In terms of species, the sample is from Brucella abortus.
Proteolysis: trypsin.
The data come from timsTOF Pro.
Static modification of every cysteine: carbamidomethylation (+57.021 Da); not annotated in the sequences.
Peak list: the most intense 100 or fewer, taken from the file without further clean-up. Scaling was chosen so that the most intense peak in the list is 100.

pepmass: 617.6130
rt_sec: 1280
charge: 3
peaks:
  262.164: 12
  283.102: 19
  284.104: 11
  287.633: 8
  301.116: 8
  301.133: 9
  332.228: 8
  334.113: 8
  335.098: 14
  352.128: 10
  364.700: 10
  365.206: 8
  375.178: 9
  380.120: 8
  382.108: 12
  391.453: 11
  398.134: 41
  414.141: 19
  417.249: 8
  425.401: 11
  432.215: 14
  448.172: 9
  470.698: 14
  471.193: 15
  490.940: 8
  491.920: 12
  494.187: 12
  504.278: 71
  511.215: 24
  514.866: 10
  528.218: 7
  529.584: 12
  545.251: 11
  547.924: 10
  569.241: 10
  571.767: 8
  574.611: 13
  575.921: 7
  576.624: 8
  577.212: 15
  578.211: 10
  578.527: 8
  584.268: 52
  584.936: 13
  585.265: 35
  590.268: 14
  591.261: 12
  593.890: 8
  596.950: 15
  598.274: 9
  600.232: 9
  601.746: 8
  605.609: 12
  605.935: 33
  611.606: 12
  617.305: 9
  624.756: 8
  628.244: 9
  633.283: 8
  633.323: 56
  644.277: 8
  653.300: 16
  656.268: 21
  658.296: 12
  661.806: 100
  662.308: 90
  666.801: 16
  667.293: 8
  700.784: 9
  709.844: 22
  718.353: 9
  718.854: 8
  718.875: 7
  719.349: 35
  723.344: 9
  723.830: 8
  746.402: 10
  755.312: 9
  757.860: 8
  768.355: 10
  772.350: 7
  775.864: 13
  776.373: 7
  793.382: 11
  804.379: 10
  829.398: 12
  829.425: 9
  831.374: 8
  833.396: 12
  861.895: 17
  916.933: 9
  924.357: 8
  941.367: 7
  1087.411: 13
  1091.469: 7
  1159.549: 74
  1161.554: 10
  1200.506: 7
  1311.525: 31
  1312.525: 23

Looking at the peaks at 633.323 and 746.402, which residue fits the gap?
The gap is 113.079, which matches leucine or isoleucine (L/I), residue mass 113.084.

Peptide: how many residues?
16 residues.

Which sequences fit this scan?
#1 EGNDLYHEM[Oxidation]IESGVNK, probability 0.99

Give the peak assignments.
ion	m/z
y4	417.249
y5 +S	504.278
y6 +E	633.323
y7 +I	746.402
y10 +HEM[Oxidation]	1159.549
y11 2+ +Y	661.806
y12 2+ +L	718.353
y13 2+ +D	775.864
b3 +EGN	301.116
y7-H2O 2+	364.700
y10-NH3 2+	571.767
y11-NH3 2+	653.300
y12-NH3 2+	709.844
b3-H2O	283.102
b4-H2O	398.134
b5-H2O	511.215
b8-NH3	941.367
b8-H2O 2+	470.698
b8-NH3 2+	471.193
b9-H2O	1087.411
b10-H2O	1200.506
precursor-H2O 3+	611.606
int YHEM[Oxidation]	577.212
y7-H2O 2+ 13C	365.206
int YHEM[Oxidation] 13C	578.211
y11 2+ 13C	662.308
y12 2+ 13C	718.854
y13 2+ 13C	776.373

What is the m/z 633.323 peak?
m/z 633.323, ion y6, the last 6 residues (ESGVNK), charge 1+.

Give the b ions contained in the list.
b3.